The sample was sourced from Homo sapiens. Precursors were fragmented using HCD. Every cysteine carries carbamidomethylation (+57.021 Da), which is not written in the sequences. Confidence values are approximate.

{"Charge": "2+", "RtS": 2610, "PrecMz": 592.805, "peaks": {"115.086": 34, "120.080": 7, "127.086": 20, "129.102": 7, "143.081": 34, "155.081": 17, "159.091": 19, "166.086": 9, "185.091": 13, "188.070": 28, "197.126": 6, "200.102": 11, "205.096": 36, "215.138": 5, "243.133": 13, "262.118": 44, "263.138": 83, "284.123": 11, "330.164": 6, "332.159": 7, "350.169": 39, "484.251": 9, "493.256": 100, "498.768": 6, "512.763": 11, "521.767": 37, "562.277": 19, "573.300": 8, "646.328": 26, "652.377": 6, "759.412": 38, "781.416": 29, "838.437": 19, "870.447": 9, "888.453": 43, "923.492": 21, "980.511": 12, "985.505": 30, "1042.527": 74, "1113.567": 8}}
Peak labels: y(8)++ = 493.256, y(9) = 1042.527, y(2) = 262.118, y(7) = 888.453, y(6) = 759.412, y(9)++ = 521.767, y(1) = 205.096, b(2) = 143.081, a(2) = 115.086, y(8) = 985.505, y(5) = 646.328, b(9) = 923.492, int(GP-CO) = 127.086, imm W = 159.091, int(GP) = 155.081, int(EL) = 243.133, b(10) = 980.511, b(3) = 200.102, int(GPE) = 284.123, y(9)-H2O++ = 512.763, y(8)-H2O++ = 484.251, y(7)-H2O = 870.447, y(10) = 1113.567, int(EL-CO) = 215.138
Proposed peptides:
  AAGPELRVEGW, 99%
PTMs: none | Share of listed intensity explained: 69% | Bond coverage: 8 of 10 | From protein: Queuosine 5'-phosphate N-glycosylase/hydrolase (QNG1, Q5T6V5) | Measured neutral mass: 1183.595 Da | Residues whose order the peaks leave open: R7-E9